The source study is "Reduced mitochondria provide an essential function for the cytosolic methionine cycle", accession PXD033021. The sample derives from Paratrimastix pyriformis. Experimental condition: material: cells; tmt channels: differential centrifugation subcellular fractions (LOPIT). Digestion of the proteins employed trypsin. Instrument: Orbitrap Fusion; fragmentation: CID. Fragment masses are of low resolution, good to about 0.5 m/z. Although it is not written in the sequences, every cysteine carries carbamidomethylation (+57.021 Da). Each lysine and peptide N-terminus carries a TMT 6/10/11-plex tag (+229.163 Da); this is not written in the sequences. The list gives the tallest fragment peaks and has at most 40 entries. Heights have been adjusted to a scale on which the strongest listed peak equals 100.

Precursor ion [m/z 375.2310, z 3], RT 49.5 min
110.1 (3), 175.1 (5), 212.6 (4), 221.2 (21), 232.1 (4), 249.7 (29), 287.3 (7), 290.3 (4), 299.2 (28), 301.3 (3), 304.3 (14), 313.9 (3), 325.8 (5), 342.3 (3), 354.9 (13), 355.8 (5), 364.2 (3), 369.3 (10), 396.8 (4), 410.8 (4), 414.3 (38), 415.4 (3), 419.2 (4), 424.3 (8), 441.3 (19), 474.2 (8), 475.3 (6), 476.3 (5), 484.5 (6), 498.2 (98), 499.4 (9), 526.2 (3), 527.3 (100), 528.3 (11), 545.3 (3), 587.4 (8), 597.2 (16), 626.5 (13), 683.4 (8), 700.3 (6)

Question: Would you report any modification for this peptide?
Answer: The answer is no.

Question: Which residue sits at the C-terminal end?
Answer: It is arginine (R).

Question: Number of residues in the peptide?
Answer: Residue count: 8.

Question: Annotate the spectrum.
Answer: 110.1: imm H, 175.1: y1, 221.2: y3^2, 249.7: y4^2, 299.2: y5^2, 301.3: b1, 304.3: y2, 313.9: b4^2, 342.3: b5^2, 369.3: prec-H2O^3, 410.8: b6^2, 414.3: b2, 415.4: b2 M+1, 424.3: y3-NH3, 441.3: y3, 498.2: y4, 527.3: b3, 528.3: b3 M+1, 597.2: y5, 626.5: b4, 683.4: b5

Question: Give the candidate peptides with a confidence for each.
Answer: ALLVGHER (99%)

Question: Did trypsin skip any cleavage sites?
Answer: The peptide contains none.

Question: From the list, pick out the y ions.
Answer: y1, y2, y3, y4 and y5.

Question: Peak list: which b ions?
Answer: b1, b2, b3, b4, b5 and b6.

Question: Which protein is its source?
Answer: F-box domain-containing protein (PAPYR_8922, A0ABQ8U9N6), residues 490 to 497.